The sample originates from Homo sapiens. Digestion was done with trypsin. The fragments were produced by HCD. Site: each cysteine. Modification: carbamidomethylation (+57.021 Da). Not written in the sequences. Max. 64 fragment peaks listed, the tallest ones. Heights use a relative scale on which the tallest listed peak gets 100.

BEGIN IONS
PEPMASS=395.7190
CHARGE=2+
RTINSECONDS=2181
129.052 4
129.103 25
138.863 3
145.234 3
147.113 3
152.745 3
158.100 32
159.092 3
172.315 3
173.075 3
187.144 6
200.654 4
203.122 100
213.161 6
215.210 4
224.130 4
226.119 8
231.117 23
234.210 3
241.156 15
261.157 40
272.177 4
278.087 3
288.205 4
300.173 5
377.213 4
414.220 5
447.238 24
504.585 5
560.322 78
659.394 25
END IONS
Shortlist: {"MVLWNK": "99%"}
Mods: none
Chemical formula: C37H59N9O8S
Calculated monoisotopic mass: 789.4207 Da
Mass error: +3.4 ppm
Intensity explained: 75%
Bonds covered: 5 of 5
Organism: Homo sapiens
Assignments: 203.122 (a2), 560.322 (y4), 261.157 (y2), 129.103 (y1-H2O), 659.394 (y5), 447.238 (y3), 231.117 (b2), 213.161 (int VL), 300.173 (int LW), 272.177 (int LW-CO), 147.113 (y1), 159.092 (immonium W)